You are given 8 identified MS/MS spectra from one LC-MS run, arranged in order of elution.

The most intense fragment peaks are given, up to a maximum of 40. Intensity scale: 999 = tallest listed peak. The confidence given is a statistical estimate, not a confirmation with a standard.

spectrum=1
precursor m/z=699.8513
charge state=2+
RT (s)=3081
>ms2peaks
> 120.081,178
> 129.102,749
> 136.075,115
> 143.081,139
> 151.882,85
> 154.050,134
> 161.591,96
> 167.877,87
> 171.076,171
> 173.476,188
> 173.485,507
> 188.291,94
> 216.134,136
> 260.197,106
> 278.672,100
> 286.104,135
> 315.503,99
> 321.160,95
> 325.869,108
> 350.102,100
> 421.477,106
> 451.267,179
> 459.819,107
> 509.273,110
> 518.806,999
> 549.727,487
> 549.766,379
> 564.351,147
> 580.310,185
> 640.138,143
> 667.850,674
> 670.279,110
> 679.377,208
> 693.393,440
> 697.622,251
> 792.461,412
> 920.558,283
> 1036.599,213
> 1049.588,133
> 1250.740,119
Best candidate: SM(ox)DEKVELYRI 0.99
Labelled peaks:
667.850  precursor-CH4SO++
693.393  y5+
792.461  y6+
920.558  y7+
451.267  y3+
171.076  b2-CH4SO+
564.351  y4+
286.104  b3-CH4SO+
136.075  immonium Y
350.102  b3+

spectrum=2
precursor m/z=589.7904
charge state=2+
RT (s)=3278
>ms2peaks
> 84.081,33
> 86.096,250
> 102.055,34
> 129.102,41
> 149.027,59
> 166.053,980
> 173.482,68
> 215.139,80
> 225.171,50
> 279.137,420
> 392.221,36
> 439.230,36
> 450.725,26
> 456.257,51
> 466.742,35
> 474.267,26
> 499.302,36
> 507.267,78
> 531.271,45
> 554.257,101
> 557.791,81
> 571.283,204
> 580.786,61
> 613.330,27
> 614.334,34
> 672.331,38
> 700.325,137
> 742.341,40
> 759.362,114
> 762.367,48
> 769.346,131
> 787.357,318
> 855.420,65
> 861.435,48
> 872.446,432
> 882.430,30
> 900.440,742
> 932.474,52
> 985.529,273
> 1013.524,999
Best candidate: RLGEDESLLM(ox) 0.99
Labelled peaks:
1013.524  b9+
166.053  y1+
900.440  b8+
872.446  a8+
279.137  y2+
787.357  b7+
985.529  a9+
86.096  immonium L/I
571.283  b5+
700.325  b6+
769.346  b7-H2O+
759.362  a7+
554.257  b5-NH3+
557.791  precursor-CH4SO++
215.139  y2-CH4SO+
507.267  b9++
580.786  precursor-H2O++
456.257  b4+
672.331  a6+
439.230  b4-NH3+
392.221  y3+
102.055  immonium E
882.430  b8-H2O+
450.725  b8++

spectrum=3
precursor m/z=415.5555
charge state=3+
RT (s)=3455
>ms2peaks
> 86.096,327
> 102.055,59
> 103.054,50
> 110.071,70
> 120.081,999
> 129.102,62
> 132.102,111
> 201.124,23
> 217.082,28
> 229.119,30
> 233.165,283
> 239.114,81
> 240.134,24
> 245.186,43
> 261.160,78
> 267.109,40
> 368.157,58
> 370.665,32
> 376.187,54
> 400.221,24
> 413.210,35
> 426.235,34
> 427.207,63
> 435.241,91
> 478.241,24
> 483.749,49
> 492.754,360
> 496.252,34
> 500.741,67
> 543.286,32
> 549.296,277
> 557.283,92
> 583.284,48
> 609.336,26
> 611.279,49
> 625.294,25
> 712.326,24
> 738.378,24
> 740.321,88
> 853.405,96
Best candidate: FLDEKTHELL 0.99
Labelled peaks:
120.081  immonium F
492.754  y8++
86.096  immonium L/I
233.165  a2+
549.296  y9++
132.102  y1+
557.283  b9++
435.241  y7++
239.114  int. TH
261.160  b2+
110.071  immonium H
500.741  b8++
102.055  immonium E
368.157  int. THE
376.187  b3+
483.749  y8-H2O++
245.186  y2+
267.109  int. HE
426.235  y7-H2O++
496.252  int. EKTH
229.119  int. LD
201.124  int. LD-CO

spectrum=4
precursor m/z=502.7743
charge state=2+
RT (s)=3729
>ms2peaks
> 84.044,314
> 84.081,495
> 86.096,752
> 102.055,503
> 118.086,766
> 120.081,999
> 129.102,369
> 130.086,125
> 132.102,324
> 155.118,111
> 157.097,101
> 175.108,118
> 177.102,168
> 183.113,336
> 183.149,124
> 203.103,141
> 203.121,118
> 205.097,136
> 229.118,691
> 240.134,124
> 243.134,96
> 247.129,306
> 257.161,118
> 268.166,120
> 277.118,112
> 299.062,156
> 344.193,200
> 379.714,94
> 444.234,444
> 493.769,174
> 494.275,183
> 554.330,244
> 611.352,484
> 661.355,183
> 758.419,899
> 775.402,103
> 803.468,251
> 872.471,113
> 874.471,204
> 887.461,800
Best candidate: KQSPLGFEV 0.99
Labelled peaks:
120.081  immonium F
758.419  b7+
887.461  b8+
118.086  y1+
86.096  immonium L/I
229.118  y2-H2O+
102.055  immonium E
84.081  immonium K-NH3
611.352  b6+
444.234  b8++
84.044  immonium E-H2O
247.129  y2+
554.330  b5+
344.193  b3+
494.275  precursor-H2O++ iso1
661.355  y6+
493.769  precursor-H2O++
177.102  int. GF-CO
205.097  int. GF
240.134  b2-NH3+
268.166  int. PLG
257.161  b2+
277.118  int. FE
379.714  b7++

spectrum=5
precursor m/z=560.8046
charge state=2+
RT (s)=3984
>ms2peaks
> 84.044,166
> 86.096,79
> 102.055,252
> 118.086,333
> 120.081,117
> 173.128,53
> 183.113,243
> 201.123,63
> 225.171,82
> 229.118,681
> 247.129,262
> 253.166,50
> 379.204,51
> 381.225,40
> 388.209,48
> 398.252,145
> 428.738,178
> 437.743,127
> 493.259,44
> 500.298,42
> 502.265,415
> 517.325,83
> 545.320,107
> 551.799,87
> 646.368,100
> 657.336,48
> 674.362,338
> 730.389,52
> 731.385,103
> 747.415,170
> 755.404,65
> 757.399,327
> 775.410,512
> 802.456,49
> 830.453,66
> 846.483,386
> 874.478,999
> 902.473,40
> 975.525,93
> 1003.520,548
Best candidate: RLQFETVEV 0.99
Labelled peaks:
874.478  b7+
229.118  y2-H2O+
1003.520  b8+
775.410  b6+
502.265  b8++
846.483  a7+
674.362  b5+
118.086  y1+
757.399  b6-H2O+
247.129  y2+
102.055  immonium E
183.113  int. TV-H2O
428.738  b7-H2O++
747.415  a6+
84.044  immonium E-H2O
398.252  b3+
437.743  b7++
120.081  immonium F
545.320  b4+
646.368  a5+
975.525  a8+
551.799  precursor-H2O++
517.325  a4+
86.096  immonium L/I
201.123  int. TV
173.128  int. TV-CO
379.204  b6-H2O++
253.166  b2-NH3+
388.209  b6++
657.336  b5-NH3+
493.259  b8-H2O++
381.225  b3-NH3+

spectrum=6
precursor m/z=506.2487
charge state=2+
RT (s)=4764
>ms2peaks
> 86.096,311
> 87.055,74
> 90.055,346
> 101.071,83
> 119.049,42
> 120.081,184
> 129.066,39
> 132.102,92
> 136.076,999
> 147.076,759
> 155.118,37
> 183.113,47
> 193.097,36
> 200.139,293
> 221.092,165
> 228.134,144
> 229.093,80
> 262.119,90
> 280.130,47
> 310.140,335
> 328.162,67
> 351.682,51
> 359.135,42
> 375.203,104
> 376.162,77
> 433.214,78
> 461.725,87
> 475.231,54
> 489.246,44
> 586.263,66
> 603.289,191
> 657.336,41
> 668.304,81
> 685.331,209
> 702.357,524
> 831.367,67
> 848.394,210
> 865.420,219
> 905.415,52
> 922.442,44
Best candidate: NLFNNVYGA 0.99
Labelled peaks:
136.076  immonium Y
147.076  y2+
702.357  b6+
90.055  y1+
310.140  y3+
86.096  immonium L/I
200.139  a2+
865.420  b7+
848.394  b7-NH3+
685.331  b6-NH3+
603.289  b5+
120.081  immonium F
221.092  int. YG
228.134  b2+
375.203  b3+
262.119  int. FN
229.093  int. NN
376.162  int. FNN
87.055  a1+
328.162  int. NNV
586.263  b5-NH3+
475.231  int. FNNV
905.415  b8-NH3+
489.246  b4+
922.442  b8+
129.066  y2-H2O+
193.097  int. YG-CO

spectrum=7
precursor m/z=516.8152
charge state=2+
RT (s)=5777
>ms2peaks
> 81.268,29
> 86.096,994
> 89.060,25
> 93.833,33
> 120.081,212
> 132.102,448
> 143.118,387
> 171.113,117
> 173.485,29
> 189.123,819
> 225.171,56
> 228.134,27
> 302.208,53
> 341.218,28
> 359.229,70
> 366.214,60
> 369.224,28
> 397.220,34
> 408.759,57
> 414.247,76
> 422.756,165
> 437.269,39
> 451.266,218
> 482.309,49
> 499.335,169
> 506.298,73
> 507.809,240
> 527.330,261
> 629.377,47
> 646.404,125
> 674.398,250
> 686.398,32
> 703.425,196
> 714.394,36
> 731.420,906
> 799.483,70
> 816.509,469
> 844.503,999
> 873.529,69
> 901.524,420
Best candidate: RLGSIFGLGL 0.99
Labelled peaks:
844.503  b8+
86.096  immonium L/I
731.420  b7+
189.123  y2+
816.509  a8+
132.102  y1+
901.524  b9+
527.330  b5+
674.398  b6+
507.809  precursor-H2O++
451.266  b9++
120.081  immonium F
703.425  a7+
499.335  a5+
422.756  b8++
646.404  a6+
171.113  y2-H2O+
414.247  b4+
506.298  y5+
359.229  y4+
873.529  a9+
366.214  b7++
302.208  y3+
714.394  b7-NH3+
397.220  b4-NH3+
341.218  y4-H2O+
228.134  int. GLG

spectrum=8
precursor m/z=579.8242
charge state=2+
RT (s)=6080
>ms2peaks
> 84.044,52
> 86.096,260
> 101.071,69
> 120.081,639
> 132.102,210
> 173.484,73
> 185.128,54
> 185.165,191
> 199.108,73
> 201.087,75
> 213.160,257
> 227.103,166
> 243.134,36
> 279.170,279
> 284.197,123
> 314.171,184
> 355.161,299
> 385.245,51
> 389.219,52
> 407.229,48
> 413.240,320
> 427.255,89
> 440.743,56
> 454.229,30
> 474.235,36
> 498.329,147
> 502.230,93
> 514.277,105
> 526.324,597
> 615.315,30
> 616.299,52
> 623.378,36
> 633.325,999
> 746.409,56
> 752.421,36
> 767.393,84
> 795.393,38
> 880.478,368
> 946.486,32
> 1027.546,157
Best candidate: VLAEIPEQFL 0.99
Labelled peaks:
633.325  y5+
120.081  immonium F
526.324  b5+
880.478  b8+
413.240  b4+
355.161  int. PEQ
279.170  y2+
86.096  immonium L/I
213.160  b2+
132.102  y1+
185.165  a2+
314.171  int. LAE
227.103  int. PE
1027.546  b9+
498.329  a5+
284.197  b3+
502.230  int. PEQF
427.255  int. LAEI
201.087  int. AE
199.108  int. PE-CO
101.071  immonium Q
746.409  y6+
185.128  int. LA
389.219  y3-H2O+
84.044  immonium E-H2O
616.299  y5-NH3+
385.245  a4+
407.229  y3+
752.421  b7+
243.134  int. EI
623.378  b6+
946.486  y8+
615.315  y5-H2O+

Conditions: The analysed material came from Homo sapiens. Recorded for this sample: run type: fraction series; strain: SK-N-MC expressing HLA-A*02:01; material: cells; health: Ewing sarcoma; treatment: interferon gamma; dose: 100 IU/mL; time: 24 h; extract: HLA class I peptides (bb7.2 immunoprecipitation); fraction: 2. The peptides under study were measured in the absence of a protease digestion step. Instrument: Orbitrap Fusion; fragmentation: HCD.